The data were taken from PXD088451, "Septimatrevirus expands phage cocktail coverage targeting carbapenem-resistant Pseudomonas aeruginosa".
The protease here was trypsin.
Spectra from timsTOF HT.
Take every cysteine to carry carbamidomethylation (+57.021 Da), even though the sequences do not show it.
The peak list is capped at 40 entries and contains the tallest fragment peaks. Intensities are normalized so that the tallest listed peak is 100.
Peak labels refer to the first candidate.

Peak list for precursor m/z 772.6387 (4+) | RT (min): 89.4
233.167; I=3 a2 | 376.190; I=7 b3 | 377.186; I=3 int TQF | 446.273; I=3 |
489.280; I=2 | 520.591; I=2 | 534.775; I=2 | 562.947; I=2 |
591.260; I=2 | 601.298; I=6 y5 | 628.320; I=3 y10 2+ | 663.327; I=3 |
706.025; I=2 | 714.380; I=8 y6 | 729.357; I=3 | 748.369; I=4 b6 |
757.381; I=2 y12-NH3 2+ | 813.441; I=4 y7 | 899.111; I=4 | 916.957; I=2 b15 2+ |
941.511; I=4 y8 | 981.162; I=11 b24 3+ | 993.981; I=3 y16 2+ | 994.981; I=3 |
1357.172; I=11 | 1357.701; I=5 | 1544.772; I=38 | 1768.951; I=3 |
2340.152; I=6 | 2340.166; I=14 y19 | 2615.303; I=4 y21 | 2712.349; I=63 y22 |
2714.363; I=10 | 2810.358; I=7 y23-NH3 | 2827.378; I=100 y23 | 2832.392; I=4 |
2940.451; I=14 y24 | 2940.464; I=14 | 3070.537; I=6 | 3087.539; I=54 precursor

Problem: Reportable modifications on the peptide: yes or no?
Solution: Negative.

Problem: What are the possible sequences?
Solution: FLDPFQPQKPEETQFWQQVLDTTHK [near certain, 99%]

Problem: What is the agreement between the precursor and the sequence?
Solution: Theory gives m/z 772.6357; the error is then +3.9 ppm.